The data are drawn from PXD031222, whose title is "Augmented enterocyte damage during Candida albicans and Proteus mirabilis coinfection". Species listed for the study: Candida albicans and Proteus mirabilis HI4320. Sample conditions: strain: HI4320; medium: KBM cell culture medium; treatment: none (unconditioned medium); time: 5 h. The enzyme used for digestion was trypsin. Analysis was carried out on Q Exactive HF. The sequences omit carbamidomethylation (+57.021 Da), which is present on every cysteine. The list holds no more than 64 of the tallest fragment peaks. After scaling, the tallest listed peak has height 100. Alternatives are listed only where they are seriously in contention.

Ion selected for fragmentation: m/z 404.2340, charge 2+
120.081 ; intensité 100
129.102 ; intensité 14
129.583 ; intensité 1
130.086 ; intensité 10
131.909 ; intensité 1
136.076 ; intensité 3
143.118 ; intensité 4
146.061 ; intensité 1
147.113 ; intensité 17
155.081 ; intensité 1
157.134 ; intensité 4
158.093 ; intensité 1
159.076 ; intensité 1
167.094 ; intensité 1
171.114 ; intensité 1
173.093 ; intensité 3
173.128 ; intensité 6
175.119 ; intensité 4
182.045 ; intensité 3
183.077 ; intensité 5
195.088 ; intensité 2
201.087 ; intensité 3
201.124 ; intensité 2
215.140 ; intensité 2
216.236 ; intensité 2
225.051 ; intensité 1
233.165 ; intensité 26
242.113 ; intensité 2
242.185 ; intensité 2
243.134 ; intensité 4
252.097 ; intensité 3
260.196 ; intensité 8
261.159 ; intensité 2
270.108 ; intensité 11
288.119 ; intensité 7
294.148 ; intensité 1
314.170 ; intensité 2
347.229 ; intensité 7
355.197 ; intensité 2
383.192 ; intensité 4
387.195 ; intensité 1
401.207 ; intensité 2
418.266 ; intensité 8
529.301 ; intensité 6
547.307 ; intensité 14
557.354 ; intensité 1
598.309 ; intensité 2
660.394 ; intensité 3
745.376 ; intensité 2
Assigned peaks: y1 147.113 | y2 260.196 | y3 347.229 | y4 418.266 | y5 547.307 | y6 660.394 | b2 261.159 | y1-H2O 129.102 | y1-NH3 130.086 | y2-H2O 242.185 | y4-NH3^2 201.124 | y5-H2O 529.301 | a2 233.165 | int AS 159.076 | int EA-CO 173.093 | int EA-H2O 183.077 | int EA 201.087 | int IE-CO 215.140 | int IE 243.134 | int EAS-H2O 270.108 | int EAS 288.119 | int IEA 314.170 | immonium F 120.081
Top candidate: FIEASLK
Probability: 99%
Lower-ranked matches: none found
Mods: none | Molecular formula: C38H62N8O11 | Calculated monoisotopic mass: 806.4538 Da | Share of listed intensity explained: 82% | Backbone bonds with an ion: 6 of 6 | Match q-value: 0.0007 | From protein: Peptide chain release factor 2 (prfB, B4F0M7) | Protein positions: 356-362 | Species: Proteus mirabilis | Observed mass: 806.453 Da